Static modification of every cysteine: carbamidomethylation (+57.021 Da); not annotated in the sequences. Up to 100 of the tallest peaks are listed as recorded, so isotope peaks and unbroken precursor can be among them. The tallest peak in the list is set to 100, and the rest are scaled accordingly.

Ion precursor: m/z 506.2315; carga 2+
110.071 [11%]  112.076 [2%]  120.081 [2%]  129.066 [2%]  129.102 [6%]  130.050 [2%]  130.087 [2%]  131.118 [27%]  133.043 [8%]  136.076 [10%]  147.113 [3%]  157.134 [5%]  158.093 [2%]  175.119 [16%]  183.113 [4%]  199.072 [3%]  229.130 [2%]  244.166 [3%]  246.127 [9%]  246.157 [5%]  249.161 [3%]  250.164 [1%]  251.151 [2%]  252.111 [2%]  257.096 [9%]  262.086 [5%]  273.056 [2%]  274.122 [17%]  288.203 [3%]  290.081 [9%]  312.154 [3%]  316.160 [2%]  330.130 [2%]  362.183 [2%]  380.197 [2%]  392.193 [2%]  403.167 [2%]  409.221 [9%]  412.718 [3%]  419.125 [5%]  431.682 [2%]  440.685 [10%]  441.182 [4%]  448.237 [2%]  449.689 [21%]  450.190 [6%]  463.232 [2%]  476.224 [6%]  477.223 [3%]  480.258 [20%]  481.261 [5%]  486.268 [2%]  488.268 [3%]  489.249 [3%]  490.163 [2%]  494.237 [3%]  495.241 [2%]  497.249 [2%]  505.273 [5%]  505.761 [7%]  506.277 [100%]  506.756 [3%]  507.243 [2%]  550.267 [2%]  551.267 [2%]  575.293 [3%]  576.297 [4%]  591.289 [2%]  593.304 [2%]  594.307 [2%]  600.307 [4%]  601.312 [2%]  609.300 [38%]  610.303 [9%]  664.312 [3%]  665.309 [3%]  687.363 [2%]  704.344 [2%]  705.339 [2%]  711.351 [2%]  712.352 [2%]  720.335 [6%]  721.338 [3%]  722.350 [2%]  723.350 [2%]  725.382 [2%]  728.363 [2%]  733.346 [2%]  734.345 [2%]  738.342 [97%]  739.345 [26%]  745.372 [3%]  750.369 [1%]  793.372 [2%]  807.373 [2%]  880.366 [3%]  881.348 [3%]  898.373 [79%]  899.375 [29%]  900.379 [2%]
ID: ICEEAYAR
P(correct): 0.99
Modifications: only the fixed ones; Calculated mass: 1010.4491 Da; Precursor error: -0.7 ppm; Intensity explained: 61%; Backbone bonds with an ion: 7 of 7; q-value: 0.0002; Precursor neutral mass: 1010.448 Da
Fragment annotation: 133.04 is imm(C(cam)), 136.08 is imm(Y), 158.09 is y1-NH3+, 175.12 is y1+, 229.13 is y2-NH3+, 246.13 is a2+, 246.16 is y2+, 262.09 is int. CE-CO, 274.12 is b2+, 290.08 is int. CE, 330.13 is int. EEA, 392.19 is y3-NH3+, 403.17 is b3+, 409.22 is y3+, 419.13 is int. CEE, 440.69 is y7-H2O++, 441.18 is y7-H2O++ M+1, 449.69 is y7++, 450.19 is y7++ M+1, 463.23 is y4-NH3+, 480.26 is y4+, 481.26 is y4+ M+1, 490.16 is int. CEEA, 591.29 is y5-H2O+, 609.30 is y5+, 610.30 is y5+ M+1, 720.34 is y6-H2O+, 721.34 is y6-H2O+ M+1, 738.34 is y6+, 739.35 is y6+ M+1, 880.37 is y7-H2O+, 881.35 is y7-NH3+, 898.37 is y7+, 899.38 is y7+ M+1, 900.38 is y7+ M+2
Probably mixed in: EIHNVEQNDM[Oxidation]LR/3 at m/z 505.24, with 288.20 is y2+, 494.24 is b4+, 550.27 is y4+, 593.30 is b5+, 664.31 is y5+, 722.35 is b6+

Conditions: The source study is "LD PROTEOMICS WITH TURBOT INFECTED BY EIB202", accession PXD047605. Sample: Scophthalmus maximus. Recorded for this sample: material: liver lipid droplets; time: 48 hours post-injection; treatment: PBS injection (control). The proteins were cleaved with trypsin. Instrument = Q Exactive HF; fragmentation = HCD.